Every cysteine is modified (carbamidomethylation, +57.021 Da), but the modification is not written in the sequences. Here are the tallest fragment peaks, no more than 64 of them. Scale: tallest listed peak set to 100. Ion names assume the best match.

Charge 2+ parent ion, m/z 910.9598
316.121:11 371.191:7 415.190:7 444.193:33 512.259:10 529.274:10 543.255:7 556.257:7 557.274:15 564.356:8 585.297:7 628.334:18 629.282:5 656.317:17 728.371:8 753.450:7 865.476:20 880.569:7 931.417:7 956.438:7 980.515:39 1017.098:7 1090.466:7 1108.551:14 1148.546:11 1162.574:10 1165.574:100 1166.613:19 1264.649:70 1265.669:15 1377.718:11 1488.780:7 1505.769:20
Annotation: 1165.57 -> y10; 1264.65 -> y11; 980.52 -> y8; 444.19 -> b3; 865.48 -> y7; 1505.77 -> y13; 557.27 -> b4; 1108.55 -> y9; 1148.55 -> y10-NH3; 316.12 -> b2; 1377.72 -> y12; 529.27 -> a4; 371.19 -> internal EQI; 956.44 -> b8; 1488.78 -> y13-NH3
Sequence: WEQIVGQDSTLEIFR (0.99)
PTMs: none
Formula: C82H125N21O26
Precursor error: -3.0 ppm
Share of listed intensity explained: 69%
Backbone bonds with an ion: 7 of 14
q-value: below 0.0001
From protein: Cytochrome P450 4A12A (Cyp4a12a, Q91WL5)
Location: 171-185
Organism: Mus musculus
Stretches of unproven order: W1-E2, S9-R15

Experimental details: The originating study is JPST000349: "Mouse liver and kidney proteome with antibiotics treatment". Sample: Mus musculus. The digest was prepared with trypsin. MS instrument: TripleTOF 5600.